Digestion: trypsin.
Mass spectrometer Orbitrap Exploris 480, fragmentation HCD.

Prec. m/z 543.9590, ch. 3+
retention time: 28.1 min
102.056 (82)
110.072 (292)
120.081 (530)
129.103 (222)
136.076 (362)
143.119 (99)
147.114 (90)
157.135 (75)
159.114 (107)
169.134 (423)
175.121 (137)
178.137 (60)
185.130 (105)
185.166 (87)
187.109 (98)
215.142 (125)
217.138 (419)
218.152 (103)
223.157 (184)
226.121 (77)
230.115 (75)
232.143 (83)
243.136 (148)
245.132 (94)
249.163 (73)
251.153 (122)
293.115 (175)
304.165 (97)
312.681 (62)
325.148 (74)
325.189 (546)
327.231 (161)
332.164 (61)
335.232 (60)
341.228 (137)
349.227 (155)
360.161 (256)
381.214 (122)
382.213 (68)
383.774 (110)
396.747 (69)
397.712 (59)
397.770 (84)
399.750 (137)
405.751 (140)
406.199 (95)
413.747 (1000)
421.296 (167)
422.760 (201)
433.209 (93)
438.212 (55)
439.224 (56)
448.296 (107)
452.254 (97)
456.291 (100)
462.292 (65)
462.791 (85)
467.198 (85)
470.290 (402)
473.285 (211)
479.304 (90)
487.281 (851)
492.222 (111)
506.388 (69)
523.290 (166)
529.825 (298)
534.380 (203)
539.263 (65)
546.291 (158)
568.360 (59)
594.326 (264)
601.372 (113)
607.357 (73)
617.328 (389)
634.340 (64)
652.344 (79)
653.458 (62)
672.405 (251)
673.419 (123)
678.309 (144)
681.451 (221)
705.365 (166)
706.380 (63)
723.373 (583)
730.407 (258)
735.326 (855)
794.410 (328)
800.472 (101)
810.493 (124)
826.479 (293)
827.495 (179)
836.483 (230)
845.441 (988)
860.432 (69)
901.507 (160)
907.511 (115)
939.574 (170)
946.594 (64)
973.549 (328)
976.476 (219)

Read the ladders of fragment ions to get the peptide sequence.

Neutral mass 1628.855 Da (precursor m/z 543.9590, 3+).

For the y series, read from the C-terminus and start from water plus a proton (19.018):
y1 147.114: +128.096 = K
y2 218.152: +71.038 = A
y3 381.214: +163.062 = Y
y4 452.254: +71.040 = A
y5 523.290: +71.036 = A
y6 594.326: +71.036 = A
From the final y ion to the full peptide (MH+): 1035.54 = a gap (residues unknown)

b ladder as read from the N-terminus, with a proton (1.007) as the base:
b 438.212: +437.205 = a gap (residues unknown)
b 539.263: +101.051 = T
b 652.344: +113.081 = L/I
b 723.373: +71.029 = A
b 794.410: +71.037 = A
b 907.511: +113.101 = L/I

Across the two ladders, b 907.511 to the complement of y 594.326: 129.03 = E

Reading, N- to C-terminus: (437.205 Da)TLAALEAAAYAK (unresolved stretches are given as masses). L = Leu or Ile.

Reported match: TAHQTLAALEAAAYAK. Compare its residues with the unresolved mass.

TAHQ weighs 437.202, for the gap of 437.205.
Whole peptide: calculated 1628.852 Da, measured 1628.855.

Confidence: 99%
Interpreted peaks: 723.373 b7 | 136.076 Y immonium | 794.410 b8 | 110.072 H immonium | 594.326 y6 | 129.103 y1-H2O | 705.365 b7-H2O | 523.290 y5 | 381.214 y3 | 907.511 b9 | 218.152 y2 | 452.254 y4 | 147.114 y1 | 102.056 E immonium | 652.344 b6 | 539.263 b5 | 634.340 b6-H2O | 397.712 b8^2 | 438.212 b4